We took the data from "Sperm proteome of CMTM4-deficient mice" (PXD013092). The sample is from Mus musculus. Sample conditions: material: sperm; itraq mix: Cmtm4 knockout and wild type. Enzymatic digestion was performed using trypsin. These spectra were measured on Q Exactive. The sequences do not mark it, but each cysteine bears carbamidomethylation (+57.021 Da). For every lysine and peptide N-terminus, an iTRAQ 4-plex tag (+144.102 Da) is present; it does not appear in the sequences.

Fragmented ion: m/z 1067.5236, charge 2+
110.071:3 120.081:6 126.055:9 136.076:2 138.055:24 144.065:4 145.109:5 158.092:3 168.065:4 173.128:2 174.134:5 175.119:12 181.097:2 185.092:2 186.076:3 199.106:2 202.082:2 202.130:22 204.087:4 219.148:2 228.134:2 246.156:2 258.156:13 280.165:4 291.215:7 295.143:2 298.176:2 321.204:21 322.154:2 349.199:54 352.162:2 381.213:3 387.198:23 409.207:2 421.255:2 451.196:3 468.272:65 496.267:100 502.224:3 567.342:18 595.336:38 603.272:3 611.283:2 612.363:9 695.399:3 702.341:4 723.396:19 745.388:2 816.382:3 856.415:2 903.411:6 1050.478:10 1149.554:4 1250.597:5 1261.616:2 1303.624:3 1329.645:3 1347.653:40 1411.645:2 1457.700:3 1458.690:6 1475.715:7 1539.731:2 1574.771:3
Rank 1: GFFVQPTVFSNVTDEM(+15.99)R (firm, 99%)
Mass error: +0.2 ppm
Share of listed intensity explained: 83%
Peak assignments:
- 175.119: y1
- 322.154: y2
- 451.196: y3
- 1411.645: y12
- 202.130: b1
- 349.199: b2
- 496.267: b3
- 595.336: b4
- 723.396: b5
- 158.092: y1-NH3
- 258.156: y2-CH4SO
- 387.198: y3-CH4SO
- 502.224: y4-CH4SO
- 603.272: y5-CH4SO
- 702.341: y6-CH4SO
- 816.382: y7-CH4SO
- 903.411: y8-CH4SO
- 1050.478: y9-CH4SO
- 1149.554: y10-CH4SO
- 1250.597: y11-CH4SO
- 1347.653: y12-CH4SO
- 1475.715: y13-CH4SO
- 1574.771: y14-CH4SO
- 174.134: a1
- 321.204: a2
- 468.272: a3
- 567.342: a4
- 695.399: a5
- 181.097: int PT-H2O
- 199.106: int PT
- 202.082: int SN
- 228.134: int VQ
- 280.165: int PTV-H2O
- 295.143: int FF
- 298.176: int PTV
- 120.081: immonium F
- 145.109: intact tag